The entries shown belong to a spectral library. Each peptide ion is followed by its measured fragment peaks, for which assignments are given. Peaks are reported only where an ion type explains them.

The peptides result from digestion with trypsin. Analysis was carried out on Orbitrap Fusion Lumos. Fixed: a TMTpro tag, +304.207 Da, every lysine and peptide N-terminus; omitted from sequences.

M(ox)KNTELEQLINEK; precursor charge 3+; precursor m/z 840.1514
305.214 18 [tag ion]
451.320 51 [y1]
452.250 6 [b1]
499.802 5 [b3++]
550.326 8 [b4++]
562.354 6 [y2-H2O]
580.363 31 [y2]
614.846 39 [b5++]
671.389 21 [b6++]
677.378 7 [y3-NH3]
694.405 100 [y3]
735.909 42 [b7++]
799.938 82 [b8++]
807.489 71 [y4]
818.818 70 [parent-CH4SO+++]
834.477 17 [parent-NH3+++]
856.480 41 [b9++]
920.572 28 [y5]
1031.603 10 [y6-NH3]
1034.104 5 [y12++]
1048.630 17 [y6]
1290.761 6 [y8]
1406.812 9 [b7-CH4SO]
1534.869 8 [b8-CH4SO]
1598.884 5 [b8]
1647.961 5 [b9-CH4SO]
How sure: 99%

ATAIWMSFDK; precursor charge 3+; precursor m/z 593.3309
159.091 49 [W immonium]
305.214 8 [tag ion]
376.251 11 [b1]
451.319 62 [y1]
477.297 12 [b2]
548.335 66 [b3]
566.346 39 [y2]
633.424 11 [a4]
661.418 100 [b4]
713.417 13 [y3]
800.444 24 [y4]
847.501 15 [b5]
How sure: 99%